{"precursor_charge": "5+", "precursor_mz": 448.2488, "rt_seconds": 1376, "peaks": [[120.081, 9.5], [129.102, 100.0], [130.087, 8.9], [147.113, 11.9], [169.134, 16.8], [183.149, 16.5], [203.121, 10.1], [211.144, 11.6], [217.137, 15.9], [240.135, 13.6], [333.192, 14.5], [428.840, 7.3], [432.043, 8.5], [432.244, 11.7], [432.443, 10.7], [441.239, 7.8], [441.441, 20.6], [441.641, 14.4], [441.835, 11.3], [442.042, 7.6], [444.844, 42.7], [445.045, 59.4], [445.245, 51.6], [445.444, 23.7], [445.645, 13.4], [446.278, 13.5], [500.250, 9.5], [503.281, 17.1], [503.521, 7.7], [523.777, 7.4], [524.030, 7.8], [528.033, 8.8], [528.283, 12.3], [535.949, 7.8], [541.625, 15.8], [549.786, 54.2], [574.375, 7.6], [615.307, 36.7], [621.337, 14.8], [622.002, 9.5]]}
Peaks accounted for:
  129.10 y1-H2O+
  130.09 y1-NH3+
  147.11 y1+
  211.14 b2-NH3+
  333.19 y2+
  444.84 p-NH3^5
  445.05 p-NH3^5 isotope
  445.25 p-NH3^5 2nd isotope
  445.44 p-NH3^5 3rd isotope
  446.28 y3+
  503.28 y12+++
  541.63 y13+++
  574.38 y4+
Assignment: KVMQKDSEKNM(ox)SIKKLWK (confidence 0.65) or KVM(ox)QKDSEKNMSIKKLWK (confidence 0.20)
The peaks do not settle the modification site.
Protein: 26S proteasome regulatory subunit 8 (PSMC5, P62195) | Measured neutral mass: 2236.208 Da

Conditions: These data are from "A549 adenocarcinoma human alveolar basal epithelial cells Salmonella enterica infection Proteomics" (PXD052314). The study's record names Escherichia coli and Homo sapiens. A549 cells infected with Salmonella enterica; MAPP proteasome-peptide isolation, proteasome pull-down and whole-cell extract; trypsin digestion for shotgun; label-free LC-MS/MS on Orbitrap Exploris 480. Recorded for this sample: strain: A549; material: cells. A protease was not used on the sample before the peptides were measured. Setup: Orbitrap Exploris 480, HCD.